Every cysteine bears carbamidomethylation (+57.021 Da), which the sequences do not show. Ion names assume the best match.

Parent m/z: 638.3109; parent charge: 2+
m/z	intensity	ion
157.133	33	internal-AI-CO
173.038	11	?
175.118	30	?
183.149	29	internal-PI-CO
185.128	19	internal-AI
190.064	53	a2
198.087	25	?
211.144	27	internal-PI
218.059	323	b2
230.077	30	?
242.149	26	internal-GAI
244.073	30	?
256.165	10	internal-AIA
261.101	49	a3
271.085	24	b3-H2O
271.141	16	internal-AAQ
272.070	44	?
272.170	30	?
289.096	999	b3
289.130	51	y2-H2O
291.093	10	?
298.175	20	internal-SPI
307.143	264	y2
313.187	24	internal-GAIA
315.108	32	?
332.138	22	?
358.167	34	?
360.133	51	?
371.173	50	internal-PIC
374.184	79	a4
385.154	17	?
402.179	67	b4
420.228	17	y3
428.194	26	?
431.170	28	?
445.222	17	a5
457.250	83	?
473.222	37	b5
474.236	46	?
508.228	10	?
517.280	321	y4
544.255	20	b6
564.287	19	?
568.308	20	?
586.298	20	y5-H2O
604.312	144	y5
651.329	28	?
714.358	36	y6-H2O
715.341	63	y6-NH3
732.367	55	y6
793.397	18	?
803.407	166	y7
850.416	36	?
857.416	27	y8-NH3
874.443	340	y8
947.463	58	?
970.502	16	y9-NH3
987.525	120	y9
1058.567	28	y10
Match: CGAIAAQSPICK
Estimated confidence: 99%
Runners-up: none
PTMs: only the fixed ones
Molecular formula: C52H90N16O17S2
Precursor mass error: -3.0 ppm
Intensity explained: 83%
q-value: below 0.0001
Taxon: Ruegeria pomeroyi
Measured neutral mass: 1274.607 Da

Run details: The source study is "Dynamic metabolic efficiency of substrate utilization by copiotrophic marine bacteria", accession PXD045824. The study covers Alteromonas macleodii and Ruegeria pomeroyi DSS-3. Two copiotrophic marine bacteria, Ruegeria pomeroyi DSS-3 and Alteromonas macleodii MIT1002, were grown in batch culture on glucose, acetate, or both at equal carbon equivalents. Growth, uptake, respiration and gene and protein expression were followed through the growth cycle to understand determinants of bacterial growth and carbon use efficiency. Proteomes of biological triplicates were measured by label-free LC-MS/MS. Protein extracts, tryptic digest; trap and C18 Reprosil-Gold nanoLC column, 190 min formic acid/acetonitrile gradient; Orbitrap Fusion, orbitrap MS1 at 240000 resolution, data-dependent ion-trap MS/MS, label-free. Conditions of this sample: strain: DSS-3; material: cells; medium: acetate. Digestion protease: trypsin. MS/MS acquired on Orbitrap Fusion.